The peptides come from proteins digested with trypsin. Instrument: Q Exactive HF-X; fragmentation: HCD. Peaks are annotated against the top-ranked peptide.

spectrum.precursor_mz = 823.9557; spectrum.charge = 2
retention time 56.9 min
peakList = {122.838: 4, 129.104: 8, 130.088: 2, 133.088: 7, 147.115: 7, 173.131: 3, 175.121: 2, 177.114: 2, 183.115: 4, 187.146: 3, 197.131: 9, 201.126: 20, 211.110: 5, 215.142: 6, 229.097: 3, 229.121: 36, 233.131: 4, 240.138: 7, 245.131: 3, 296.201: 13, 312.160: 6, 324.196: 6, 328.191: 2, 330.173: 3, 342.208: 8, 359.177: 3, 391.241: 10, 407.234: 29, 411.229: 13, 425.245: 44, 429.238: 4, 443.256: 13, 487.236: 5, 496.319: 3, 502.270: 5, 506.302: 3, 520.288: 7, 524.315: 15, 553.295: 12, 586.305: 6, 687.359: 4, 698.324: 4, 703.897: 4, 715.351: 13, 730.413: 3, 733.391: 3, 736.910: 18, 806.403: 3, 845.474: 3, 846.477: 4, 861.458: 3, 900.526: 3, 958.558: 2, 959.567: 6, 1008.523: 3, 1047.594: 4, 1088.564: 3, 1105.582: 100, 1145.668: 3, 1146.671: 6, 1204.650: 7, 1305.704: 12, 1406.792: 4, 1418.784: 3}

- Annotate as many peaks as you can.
  1105.58: y9+
425.25: b4-H2O+
229.12: b2+
201.13: a2+
524.32: b5-H2O+
715.35: internal PFNQVE
443.26: b4+
553.30: y9++
1305.70: y11+
391.24: y3+
197.13: internal VP
342.21: b3+
129.10: y1-H2O+
520.29: y4+
1204.65: y10+
147.12: y1+
586.31: internal PFNQV
215.14: internal IT
324.20: b3-H2O+
487.24: internal PFNQ
502.27: y4-H2O+
211.11: b2-H2O+
861.46: y7+
1418.78: y12+
359.18: internal PFN
1008.52: y8+
245.13: internal PF
1088.56: y9-NH3+
187.15: internal IT-CO
130.09: y1-NH3+

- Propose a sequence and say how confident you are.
  * EVITVPFNQVEPFK [0.99]

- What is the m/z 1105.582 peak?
  Identity of m/z 1105.582: y9+ - the last 9 residues (PFNQVEPFK), charge 1+.